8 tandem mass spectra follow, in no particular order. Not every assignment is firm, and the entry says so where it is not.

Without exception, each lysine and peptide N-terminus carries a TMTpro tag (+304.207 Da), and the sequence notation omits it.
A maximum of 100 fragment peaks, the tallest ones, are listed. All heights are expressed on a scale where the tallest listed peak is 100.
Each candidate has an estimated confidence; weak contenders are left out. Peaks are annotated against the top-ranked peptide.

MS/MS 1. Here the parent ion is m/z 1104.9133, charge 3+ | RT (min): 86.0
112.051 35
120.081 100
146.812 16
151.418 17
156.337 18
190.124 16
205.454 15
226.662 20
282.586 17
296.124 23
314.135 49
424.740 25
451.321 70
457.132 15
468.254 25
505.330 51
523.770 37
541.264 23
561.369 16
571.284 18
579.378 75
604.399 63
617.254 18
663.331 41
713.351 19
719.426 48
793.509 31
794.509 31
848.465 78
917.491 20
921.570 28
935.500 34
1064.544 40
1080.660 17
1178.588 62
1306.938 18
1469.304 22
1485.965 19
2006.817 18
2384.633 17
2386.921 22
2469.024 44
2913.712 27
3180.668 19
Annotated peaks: 451.321: y1 +K; 579.378: y2 +Q; 793.509: y4 +TI; 921.570: y5 +Q; 505.330: b2 +TV; 604.399: b3 +V; 719.426: b4 +D; 848.465: b5 +E; 935.500: b6 +S; 1064.544: b7 +E; 1178.588: b8 +N; 561.369: y2-H2O; 917.491: b6-H2O; 296.124: int PTD-H2O; 314.135: int PTD; 541.264: int PTDVQ; 120.081: imm(F); 794.509: y4 isotope
Peptide: TVVDESENFFSAFLSPTDVQTIQK selected as M+2
Probability: 90%
Modifications: only the fixed ones; Theoretical neutral mass: 3309.7266 Da; Residues the ladder does not order: T1-V2, F9-V19, T21-I22

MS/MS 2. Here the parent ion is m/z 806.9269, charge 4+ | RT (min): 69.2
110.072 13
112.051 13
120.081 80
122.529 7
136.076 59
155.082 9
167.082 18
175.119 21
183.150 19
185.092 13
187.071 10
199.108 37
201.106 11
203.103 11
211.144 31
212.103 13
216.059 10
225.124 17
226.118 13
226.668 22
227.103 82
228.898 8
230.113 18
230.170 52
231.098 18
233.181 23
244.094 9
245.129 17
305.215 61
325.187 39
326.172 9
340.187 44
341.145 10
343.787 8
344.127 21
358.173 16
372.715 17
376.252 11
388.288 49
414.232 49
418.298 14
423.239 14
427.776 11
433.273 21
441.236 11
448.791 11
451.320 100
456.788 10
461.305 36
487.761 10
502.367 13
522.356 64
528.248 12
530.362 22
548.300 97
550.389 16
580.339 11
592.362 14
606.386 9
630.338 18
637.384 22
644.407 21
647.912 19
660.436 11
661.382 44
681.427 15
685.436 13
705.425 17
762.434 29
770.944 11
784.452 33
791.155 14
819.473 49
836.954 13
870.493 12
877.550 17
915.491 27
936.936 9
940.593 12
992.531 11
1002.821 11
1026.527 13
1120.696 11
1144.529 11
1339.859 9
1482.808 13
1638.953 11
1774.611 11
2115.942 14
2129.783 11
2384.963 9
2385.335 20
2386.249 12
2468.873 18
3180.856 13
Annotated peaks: 451.320: y1 +K; 940.593: y5; 647.912: y9^2; 705.425: y10^2 +D; 770.944: y11^2 +M; 819.473: y12^2 +P; 580.339: y13^3 +T; 433.273: b2 +GA; 548.300: b3 +D; 661.382: b4 +L; 762.434: b5 +T; 992.531: b7 +TE; 344.127: int PMD; 528.248: int PMDLA; 136.076: imm(Y); 305.215: whole tag
Peptide: GADLTTEADSGYTPMDLAVALGYRK selected as M+1
Probability: 98%
Modifications: only the fixed ones; Theoretical neutral mass: 3222.6728 Da; Residues the ladder does not order: G1-A2, T6-E7, A8-Y12, L17-A20, L21-R24

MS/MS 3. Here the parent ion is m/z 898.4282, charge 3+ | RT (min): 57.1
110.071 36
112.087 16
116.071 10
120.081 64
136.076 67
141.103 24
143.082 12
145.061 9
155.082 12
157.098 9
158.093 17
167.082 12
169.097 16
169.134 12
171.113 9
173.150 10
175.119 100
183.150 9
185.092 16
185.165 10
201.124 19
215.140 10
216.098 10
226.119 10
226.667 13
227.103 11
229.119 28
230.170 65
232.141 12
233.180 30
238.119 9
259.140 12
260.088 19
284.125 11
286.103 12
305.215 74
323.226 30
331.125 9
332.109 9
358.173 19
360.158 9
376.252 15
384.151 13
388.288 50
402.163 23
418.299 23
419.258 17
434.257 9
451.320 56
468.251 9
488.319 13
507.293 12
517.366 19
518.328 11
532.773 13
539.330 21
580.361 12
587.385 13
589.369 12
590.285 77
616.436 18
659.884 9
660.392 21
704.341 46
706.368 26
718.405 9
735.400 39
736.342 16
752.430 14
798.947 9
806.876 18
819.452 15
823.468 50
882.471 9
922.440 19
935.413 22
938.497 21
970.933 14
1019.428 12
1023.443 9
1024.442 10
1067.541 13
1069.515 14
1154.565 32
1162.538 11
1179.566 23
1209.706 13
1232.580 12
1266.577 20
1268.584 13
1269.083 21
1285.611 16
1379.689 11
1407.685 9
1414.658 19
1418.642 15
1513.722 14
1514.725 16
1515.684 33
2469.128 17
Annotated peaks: 175.119: y1 +R; 488.319: y4 +VLT; 589.369: y5 +T; 752.430: y6 +Y; 823.468: y7 +A; 938.497: y8 +D; 1067.541: y9 +E; 1154.565: y10 +S; 1285.611: y11 +M; 1414.658: y12 +E; 1513.722: y13 +V; 418.299: b1 +I; 468.251: b5^2; 532.773: b6^2 +E; 1179.566: b7 +D; 590.285: b7^2; 1407.685: b9 +VE; 704.341: b9^2; 935.413: b13^2; 970.933: b14^2 +A; 158.093: y1-NH3; 259.140: y2-NH3; 735.400: y6-NH3; 1268.584: y11-NH3; 1162.538: b7-NH3; 1379.689: a9; 332.109: int SED; 360.158: int VEM; 112.087: imm(R-NH3); 136.076: imm(Y); 305.215: whole tag; 1514.725: y13 isotope
Peptide: IRCEEEDVEMSEDAYTVLTR selected as M+1
Probability: 99%
Modifications: only the fixed ones; Theoretical neutral mass: 2691.2692 Da; Residues the ladder does not order: R2-E5, V17-T19

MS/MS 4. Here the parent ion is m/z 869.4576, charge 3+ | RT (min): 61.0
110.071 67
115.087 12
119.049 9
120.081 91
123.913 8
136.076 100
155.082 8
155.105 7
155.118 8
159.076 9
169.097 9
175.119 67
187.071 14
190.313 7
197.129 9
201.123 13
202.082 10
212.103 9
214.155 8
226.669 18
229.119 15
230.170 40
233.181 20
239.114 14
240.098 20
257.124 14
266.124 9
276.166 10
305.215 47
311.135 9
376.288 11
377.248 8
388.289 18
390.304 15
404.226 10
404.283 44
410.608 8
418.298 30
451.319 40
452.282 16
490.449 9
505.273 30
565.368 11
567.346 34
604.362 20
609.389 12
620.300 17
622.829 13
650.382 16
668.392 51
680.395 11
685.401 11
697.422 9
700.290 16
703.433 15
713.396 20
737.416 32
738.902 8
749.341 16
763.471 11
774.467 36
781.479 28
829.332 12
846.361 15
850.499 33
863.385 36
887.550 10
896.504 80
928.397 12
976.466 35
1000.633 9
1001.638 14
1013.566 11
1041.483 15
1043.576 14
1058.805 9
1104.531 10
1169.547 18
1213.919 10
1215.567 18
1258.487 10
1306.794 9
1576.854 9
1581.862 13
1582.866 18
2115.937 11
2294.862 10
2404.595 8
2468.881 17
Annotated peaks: 175.119: y1 +R; 700.290: y5; 829.332: y6 +E; 928.397: y7 +V; 1041.483: y8 +I; 1169.547: y9 +Q; 418.298: b1 +L; 604.362: b3 +GE; 703.433: b4 +V; 774.467: b5 +A; 887.550: b6 +L; 1000.633: b7 +L; 390.304: a1; 110.071: imm(H); 136.076: imm(Y); 305.215: whole tag; 1001.638: b7 isotope
Peptide: LGEVALLQGNHQIVEMCYQR selected as M+1
Probability: 98%
Modifications: only the fixed ones; Theoretical neutral mass: 2604.3477 Da; Residues the ladder does not order: G2-E3, Q8-H11, M16-Q19

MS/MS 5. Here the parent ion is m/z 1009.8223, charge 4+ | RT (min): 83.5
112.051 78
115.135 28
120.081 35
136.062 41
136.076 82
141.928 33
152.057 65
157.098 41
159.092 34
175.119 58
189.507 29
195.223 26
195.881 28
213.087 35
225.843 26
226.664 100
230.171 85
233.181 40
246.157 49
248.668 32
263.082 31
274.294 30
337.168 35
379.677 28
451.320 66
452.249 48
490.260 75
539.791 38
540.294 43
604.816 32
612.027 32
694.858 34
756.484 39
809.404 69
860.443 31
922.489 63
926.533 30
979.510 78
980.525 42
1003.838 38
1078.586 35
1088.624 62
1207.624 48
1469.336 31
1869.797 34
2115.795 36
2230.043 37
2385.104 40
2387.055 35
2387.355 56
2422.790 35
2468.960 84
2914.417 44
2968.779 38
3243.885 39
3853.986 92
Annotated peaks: 451.320: y1 +K; 1088.624: y14^2; 452.249: b1 +M[Oxidation]; 809.404: b4 +VEE; 922.489: b5 +I; 979.510: b6 +G; 1078.586: b7 +V; 1207.624: b8 +E; 2387.355: y16-NH3
Peptide: M[Oxidation]VEEIGVELVVLDLPDLPEDKLAQSVQK selected as M+1
Probability: 80%
Other candidates: M[Oxidation]VEEIGVELVVLDLPDLPEDKLAQSVQ[Deamidated]K (confidence 5%); none of these (confidence 15%)
Deamidation and a 13C precursor both add about 1 Da.

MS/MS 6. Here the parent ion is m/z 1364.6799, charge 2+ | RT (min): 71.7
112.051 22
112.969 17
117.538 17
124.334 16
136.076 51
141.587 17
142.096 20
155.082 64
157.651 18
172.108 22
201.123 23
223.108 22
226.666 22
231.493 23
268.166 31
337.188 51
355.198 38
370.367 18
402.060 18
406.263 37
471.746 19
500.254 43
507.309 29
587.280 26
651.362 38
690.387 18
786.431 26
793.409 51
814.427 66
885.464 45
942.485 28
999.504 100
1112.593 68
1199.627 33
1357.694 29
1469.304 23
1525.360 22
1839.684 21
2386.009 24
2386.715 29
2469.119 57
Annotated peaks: 793.409: y8; 406.263: b1 +T; 507.309: b2 +T; 651.362: b4 +SG; 814.427: b5 +Y; 885.464: b6 +A; 942.485: b7 +G; 999.504: b8 +G; 1112.593: b9 +L; 1199.627: b10 +S; 1357.694: b12 +SA; 786.431: a5; 155.082: int PG; 201.123: int LS; 268.166: int PGL; 355.198: int SPGL; 136.076: imm(Y)
Peptide: TTSGYAGGLSSAYGGLTSPGLSYSLG
Probability: 90%
Modifications: only the fixed ones; Theoretical neutral mass: 2727.3564 Da; Residues the ladder does not order: S3-G4, S11-A12, Y13-S18, P19-G26

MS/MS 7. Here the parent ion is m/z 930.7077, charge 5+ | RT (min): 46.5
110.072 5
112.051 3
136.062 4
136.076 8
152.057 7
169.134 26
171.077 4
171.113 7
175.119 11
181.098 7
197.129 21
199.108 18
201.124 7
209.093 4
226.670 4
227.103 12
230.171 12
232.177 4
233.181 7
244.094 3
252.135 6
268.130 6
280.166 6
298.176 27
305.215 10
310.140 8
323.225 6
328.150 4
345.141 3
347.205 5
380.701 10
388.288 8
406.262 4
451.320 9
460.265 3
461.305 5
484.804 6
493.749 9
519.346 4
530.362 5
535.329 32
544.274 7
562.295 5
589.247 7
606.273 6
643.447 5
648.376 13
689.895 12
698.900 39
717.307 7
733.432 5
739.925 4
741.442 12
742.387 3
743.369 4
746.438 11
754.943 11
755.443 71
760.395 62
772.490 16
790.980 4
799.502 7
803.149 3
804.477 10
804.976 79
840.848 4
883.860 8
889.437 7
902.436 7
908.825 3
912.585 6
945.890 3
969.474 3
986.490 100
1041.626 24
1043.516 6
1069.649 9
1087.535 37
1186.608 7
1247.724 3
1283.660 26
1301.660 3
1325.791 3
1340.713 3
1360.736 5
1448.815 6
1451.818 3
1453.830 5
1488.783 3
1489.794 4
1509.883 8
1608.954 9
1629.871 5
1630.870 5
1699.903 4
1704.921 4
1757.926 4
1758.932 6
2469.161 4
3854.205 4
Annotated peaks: 175.119: y1 +R; 347.205: y3 +AT; 562.295: y5 +SQ; 760.395: y7 +PT; 380.701: y7^2; 889.437: y8 +E; 986.490: y9 +P; 493.749: y9^2; 1087.535: y10 +T; 544.274: y10^2; 1186.608: y11 +V; 1283.660: y12 +P; 484.804: b4^2; 1069.649: b5 +T; 535.329: b5^2; 648.376: b7^2 +PE; 698.900: b8^2 +T; 1509.883: b9 +L; 755.443: b9^2; 1608.954: b10 +V; 804.976: b10^2; 803.149: b15^3; 840.848: b16^3 +L; 883.860: b17^3 +E; 742.387: y7-H2O; 743.369: y7-NH3; 689.895: b8-H2O^2; 746.438: b9-H2O^2; 169.134: int VP-CO; 171.113: int TP-CO; 181.098: int TP-H2O; 197.129: int VP; 199.108: int TP; 201.124: int VT; 209.093: int PE-H2O; 227.103: int PE; 244.094: int DQ; 280.166: int VPT-H2O; 298.176: int VPT; 310.140: int TPE-H2O; 328.150: int TPE; 345.141: int TDQ; 530.362: int PK; 589.247: int PSTSTD; 643.447: int PKL; 772.490: int PKLE; 799.502: int PTAPK; 912.585: int PTAPKL; 305.215: whole tag
Peptide: SSGKTPETLVPTAPKLEPSTSTDQPVTPEPTSQATR selected as M+1
Probability: 95%
Modifications: only the fixed ones; Theoretical neutral mass: 4647.5065 Da; Residues the ladder does not order: S1-K4, P6-E7, P11-K15, P18-Q24, P30-T31, S32-Q33, A34-T35

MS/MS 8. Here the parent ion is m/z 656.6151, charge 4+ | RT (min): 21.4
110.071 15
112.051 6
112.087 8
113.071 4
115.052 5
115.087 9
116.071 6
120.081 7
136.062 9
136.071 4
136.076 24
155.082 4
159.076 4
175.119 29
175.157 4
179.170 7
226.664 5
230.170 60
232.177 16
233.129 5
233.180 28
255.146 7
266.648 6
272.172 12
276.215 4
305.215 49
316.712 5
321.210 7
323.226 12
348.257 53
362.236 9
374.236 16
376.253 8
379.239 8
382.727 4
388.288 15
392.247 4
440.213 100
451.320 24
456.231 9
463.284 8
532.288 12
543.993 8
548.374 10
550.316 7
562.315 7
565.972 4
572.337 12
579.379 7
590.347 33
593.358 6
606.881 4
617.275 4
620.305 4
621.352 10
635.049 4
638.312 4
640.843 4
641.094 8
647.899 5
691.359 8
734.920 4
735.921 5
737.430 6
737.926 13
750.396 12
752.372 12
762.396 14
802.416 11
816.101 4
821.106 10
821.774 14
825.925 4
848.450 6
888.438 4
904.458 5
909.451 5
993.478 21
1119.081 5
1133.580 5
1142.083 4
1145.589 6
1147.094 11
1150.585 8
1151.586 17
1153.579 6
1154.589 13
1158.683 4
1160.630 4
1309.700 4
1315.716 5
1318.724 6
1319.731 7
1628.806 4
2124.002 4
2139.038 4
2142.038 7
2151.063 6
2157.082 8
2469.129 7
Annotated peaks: 451.320: y1 +K; 579.379: y2 +Q; 606.881: y5^2 +SNK; 543.993: y8^3 +NRF; 362.236: b1 +G; 463.284: b2 +T; 550.316: b3 +S; 621.352: b4 +A; 750.396: b5 +E; 993.478: b7 +QD; 593.358: a4; 112.087: imm(R-NH3); 120.081: imm(F); 305.215: whole tag
Peptide: GTSAEQDNRFSNKQK selected as M+1
Probability: 85%
Other candidates: none of these (confidence 15%)
Modifications: only the fixed ones; Theoretical neutral mass: 2621.4343 Da; Residues the ladder does not order: Q6-D7, N8-F10, S11-K13

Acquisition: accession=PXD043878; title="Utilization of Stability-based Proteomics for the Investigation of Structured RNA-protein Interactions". Source organism: Homo sapiens. Sample conditions: strain: LNCaP; material: nuclear lysate. The proteins were cleaved with trypsin. These are HCD spectra acquired on Orbitrap Exploris 480.